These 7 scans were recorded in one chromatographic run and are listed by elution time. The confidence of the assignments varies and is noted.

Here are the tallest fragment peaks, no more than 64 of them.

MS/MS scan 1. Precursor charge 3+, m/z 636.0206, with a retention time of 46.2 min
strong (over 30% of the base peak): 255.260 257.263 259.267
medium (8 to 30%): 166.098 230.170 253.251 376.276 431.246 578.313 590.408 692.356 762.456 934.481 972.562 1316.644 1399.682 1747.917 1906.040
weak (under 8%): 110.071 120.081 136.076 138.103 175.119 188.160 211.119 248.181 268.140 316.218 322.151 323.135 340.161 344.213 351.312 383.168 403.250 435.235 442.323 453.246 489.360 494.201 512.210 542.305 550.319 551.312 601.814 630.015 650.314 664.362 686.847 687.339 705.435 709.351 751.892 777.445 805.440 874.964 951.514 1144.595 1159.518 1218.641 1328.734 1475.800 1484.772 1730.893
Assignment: [TMT6plex]-NSFNLERE[Dehydrated]DTIK[TMT6plex]
Estimated confidence: 0.70
Also possible: [TMT6plex]-NSFNLERED[Dehydrated]TIK[TMT6plex] (0.10)
Protein: Cupin type-1 domain-containing protein (KIW84_055587, A0A9D4WZ10) | Measured neutral mass: 1905.040 Da
Peak assignments for the first candidate:
230.170 → intact tag
692.356 → b4
376.276 → y1
1316.644 → b9
590.408 → y3
972.562 → y6
431.246 → b2
1906.040 → precursor
578.313 → b3
1399.682 → b10-H2O
934.481 → b6
489.360 → y2
344.213 → b1
805.440 → b5
664.362 → a4
777.445 → a5
120.081 → Imm-F
383.168 → internal RE[Dehydrated]D
403.250 → a2
550.319 → a3
630.015 → precursor-H2O+++
1328.734 → y9
705.435 → y4
1475.800 → y10
316.218 → a1
650.314 → b9-NH3++
551.312 → y7++
542.305 → y7-H2O++
512.210 → internal ERE[Dehydrated]D
709.351 → b10++

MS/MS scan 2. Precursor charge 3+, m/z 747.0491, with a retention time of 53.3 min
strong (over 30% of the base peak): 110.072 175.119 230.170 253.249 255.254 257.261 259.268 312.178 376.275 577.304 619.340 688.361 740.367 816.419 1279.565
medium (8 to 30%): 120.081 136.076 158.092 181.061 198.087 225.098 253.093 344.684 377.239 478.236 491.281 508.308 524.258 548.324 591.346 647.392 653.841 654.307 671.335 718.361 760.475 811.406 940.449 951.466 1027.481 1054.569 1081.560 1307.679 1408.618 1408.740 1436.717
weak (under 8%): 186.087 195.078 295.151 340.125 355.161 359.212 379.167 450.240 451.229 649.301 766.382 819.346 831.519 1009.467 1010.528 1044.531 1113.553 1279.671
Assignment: [+229.1629]-C[+45.9877]VVYAESHDQALVGDK[+229.1629] with an M+1 precursor
Estimated confidence: 0.90
Protein: 1,4-alpha-glucan-branching enzyme 1, chloroplastic/amyloplastic (SBEI, Q41058) | Measured neutral mass: 2238.125 Da (M+1 peak)
Peak assignments:
230.170 → intact tag
110.072 → Imm-H
376.275 → y1
577.304 → b3
740.367 → b4
1279.565 → b9
940.449 → b6
548.324 → y3
811.406 → b5
478.236 → b2
647.392 → y4
1027.481 → b7
136.076 → Imm-Y
760.475 → y5
379.167 → b1
831.519 → y6
1009.467 → b7-H2O
450.240 → a2
340.125 → internal SHD

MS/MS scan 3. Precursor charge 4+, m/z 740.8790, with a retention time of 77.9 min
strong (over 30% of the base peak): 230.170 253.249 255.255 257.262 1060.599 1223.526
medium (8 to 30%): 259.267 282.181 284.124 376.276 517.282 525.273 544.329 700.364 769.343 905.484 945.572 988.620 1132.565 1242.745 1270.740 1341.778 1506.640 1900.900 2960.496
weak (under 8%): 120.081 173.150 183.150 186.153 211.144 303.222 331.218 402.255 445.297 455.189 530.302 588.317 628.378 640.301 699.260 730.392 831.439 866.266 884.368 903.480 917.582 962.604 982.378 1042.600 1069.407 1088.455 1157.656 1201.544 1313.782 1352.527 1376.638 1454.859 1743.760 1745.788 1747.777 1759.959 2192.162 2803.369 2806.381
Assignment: [TMT6plex]-TADAK[TMT6plex]DPLAIPADLGFDEDC[Methylthio]K[TMT6plex] with a sodium ion in place of a proton (+21.982 Da) (unlocalised)
Estimated confidence: 0.40
Measured neutral mass: 2959.487 Da
Peak assignments:
1060.599 → b6
230.170 → intact tag
1341.778 → b9
517.282 → b3
1900.900 → y15
1506.640 → y11
1270.740 → b8
525.273 → y2
2960.496 → precursor
544.329 → internal DAK[+229.1629]
1242.745 → a8
769.343 → y4
945.572 → b5
376.276 → y1
282.181 → internal PLA
120.081 → Imm-F
1759.959 → b13
1157.656 → b7
1454.859 → b10
331.218 → b1
211.144 → internal PL
1313.782 → a9
1201.544 → y8
183.150 → internal PL-CO
640.301 → y3
402.255 → b2
884.368 → y5
455.189 → internal D[+21.9819]LGF
303.222 → a1
1042.600 → b6-H2O
1088.455 → y7
917.582 → a5
588.317 → b4
2192.162 → b17

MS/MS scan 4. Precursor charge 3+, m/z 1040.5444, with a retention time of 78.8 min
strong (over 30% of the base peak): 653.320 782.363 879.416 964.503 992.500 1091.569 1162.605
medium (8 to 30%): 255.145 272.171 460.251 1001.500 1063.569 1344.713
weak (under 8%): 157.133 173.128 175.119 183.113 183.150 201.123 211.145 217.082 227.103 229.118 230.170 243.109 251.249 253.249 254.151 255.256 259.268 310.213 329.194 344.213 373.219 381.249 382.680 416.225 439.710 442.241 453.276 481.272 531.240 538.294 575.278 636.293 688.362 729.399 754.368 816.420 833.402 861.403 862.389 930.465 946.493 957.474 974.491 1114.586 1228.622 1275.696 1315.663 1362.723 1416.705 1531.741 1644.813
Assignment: [TMT6plex]-NHGDEPLVAISLLDTSNIANQLDSTPR
Estimated confidence: 0.99
Modified residues: a TMT 6/10/11-plex tag on the N-terminus | Theoretical neutral mass: 3118.6098 Da | Mass error: +0.5 ppm | Backbone bonds with an ion: 26 of 26 | Measured neutral mass: 3118.611 Da
Peak assignments:
879.416 → b6
992.500 → b7
1091.569 → b8
782.363 → b5
964.503 → a7
1162.605 → b9
653.320 → b4
1063.569 → a8
460.251 → y4
1344.713 → b11-H2O
272.171 → y2
1001.500 → y9
255.145 → y2-NH3
481.272 → b2
754.368 → a5
930.465 → y8
575.278 → y5
175.119 → y1
230.170 → intact tag
861.403 → b6-H2O
211.145 → internal PL
1416.705 → y13
1315.663 → y12
201.123 → internal IS
1228.622 → y11
183.150 → internal PL-CO
344.213 → b1
538.294 → b3
974.491 → b7-H2O
1114.586 → y10
373.219 → y3
453.276 → a2
1531.741 → y14
688.362 → y6
173.128 → internal IS-CO
310.213 → internal PLV
816.420 → y7
227.103 → internal EP
1644.813 → y15
217.082 → internal DT
862.389 → b6-NH3
636.293 → b4-NH3
1275.696 → b10
1362.723 → b11
382.680 → b5-H2O++
243.109 → internal NQ
946.493 → b16++
183.113 → internal IS-H2O
442.241 → y4-H2O
381.249 → internal PLVA
229.118 → internal LD
729.399 → b12-H2O++

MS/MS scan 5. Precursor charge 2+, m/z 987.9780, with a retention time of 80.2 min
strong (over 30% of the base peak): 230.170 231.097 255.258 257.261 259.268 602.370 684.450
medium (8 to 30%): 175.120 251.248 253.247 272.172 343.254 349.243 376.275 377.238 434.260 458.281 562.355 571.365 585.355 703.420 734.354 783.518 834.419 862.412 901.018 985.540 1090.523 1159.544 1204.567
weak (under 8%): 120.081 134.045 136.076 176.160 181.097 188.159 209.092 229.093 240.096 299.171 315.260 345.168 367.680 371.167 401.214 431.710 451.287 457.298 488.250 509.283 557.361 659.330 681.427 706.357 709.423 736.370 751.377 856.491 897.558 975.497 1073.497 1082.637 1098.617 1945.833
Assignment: [+229.1629]-LNQC[+45.9877]QLDNINALEPD
Estimated confidence: 0.90
Measured neutral mass: 1973.941 Da
Peak assignments:
230.170 → intact tag
231.097 → y2
862.412 → b5
1204.567 → b8
1090.523 → b7
585.355 → b3
734.354 → b4
343.254 → b1
834.419 → a5
975.497 → b6
457.298 → b2
1073.497 → b7-NH3
557.361 → a3
315.260 → a1
299.171 → internal INA
134.045 → y1
706.357 → a4

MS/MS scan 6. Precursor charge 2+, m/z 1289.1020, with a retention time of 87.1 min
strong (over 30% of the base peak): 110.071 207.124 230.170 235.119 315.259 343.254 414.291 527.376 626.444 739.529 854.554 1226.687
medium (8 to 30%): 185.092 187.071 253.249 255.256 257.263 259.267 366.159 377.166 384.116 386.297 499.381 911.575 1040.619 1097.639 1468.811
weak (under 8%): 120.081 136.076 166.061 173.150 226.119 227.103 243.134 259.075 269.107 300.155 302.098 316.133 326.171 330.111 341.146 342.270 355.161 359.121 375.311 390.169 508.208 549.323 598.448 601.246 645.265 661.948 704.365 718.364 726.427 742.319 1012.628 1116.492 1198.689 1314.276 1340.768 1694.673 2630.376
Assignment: [+229.1629]-IALVIDGEGELEM[+15.9949]AC[+45.9877]PHMPSSS
Estimated confidence: 0.90
Protein: p54 protein (p54, O49927) | Measured neutral mass: 2576.189 Da
Peak assignments:
527.376 → b3
414.291 → b2
626.444 → b4
235.119 → internal PH
854.554 → b6
1226.687 → b10
230.170 → intact tag
343.254 → b1
207.124 → internal PH-CO
739.529 → b5
315.259 → a1
110.071 → Imm-H
1040.619 → b8
366.159 → internal PHM
377.166 → y4
1097.639 → b9
384.116 → internal C[+45.9877]PH
386.297 → a2
187.071 → internal GE
1468.811 → b12
911.575 → b7
185.092 → internal PS
499.381 → a3
508.208 → y5
269.107 → internal HM
243.134 → internal EL
598.448 → a4
742.319 → y7
1198.689 → a10
1012.628 → a8
300.155 → internal GEL
316.133 → internal MPS
390.169 → internal LEM[+15.9949]
359.121 → internal DGEG
302.098 → internal DGE
645.265 → y6

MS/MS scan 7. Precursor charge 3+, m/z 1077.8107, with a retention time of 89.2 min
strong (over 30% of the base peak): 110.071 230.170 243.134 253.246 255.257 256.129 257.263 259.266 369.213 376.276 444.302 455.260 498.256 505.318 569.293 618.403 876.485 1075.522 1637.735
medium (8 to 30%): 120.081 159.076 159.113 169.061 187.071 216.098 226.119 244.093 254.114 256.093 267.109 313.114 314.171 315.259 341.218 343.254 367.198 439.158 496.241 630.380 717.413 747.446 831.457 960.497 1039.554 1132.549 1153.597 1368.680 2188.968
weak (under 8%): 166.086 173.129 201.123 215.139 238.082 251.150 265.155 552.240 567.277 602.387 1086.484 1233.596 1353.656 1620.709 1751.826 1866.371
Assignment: [+229.1629]-LTWSNEDGTGTMDIHEGDVC[+45.9877]SLGEGSVF
Estimated confidence: 0.90
Protein: Cupin type-1 domain-containing protein (KIW84_024656, A0A9D5BCZ9) | Measured neutral mass: 3230.410 Da
Peak assignments:
230.170 → intact tag
110.071 → Imm-H
1075.522 → b7
444.302 → b2
1637.735 → b13
2188.968 → b18
717.413 → b4
439.158 → internal HEGD
343.254 → b1
630.380 → b3
120.081 → Imm-F
831.457 → b5
960.497 → b6
315.259 → a1
216.098 → internal GTG
1132.549 → b8
244.093 → internal GEG
265.155 → y2
602.387 → a3
1233.596 → b9
166.086 → y1
1620.709 → b13-NH3

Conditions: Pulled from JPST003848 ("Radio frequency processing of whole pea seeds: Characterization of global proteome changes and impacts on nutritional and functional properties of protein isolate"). Organism(s): Lathyrus oleraceus subsp. oleraceus. Enzyme used for proteolysis: trypsin. Analysis was carried out on Q Exactive.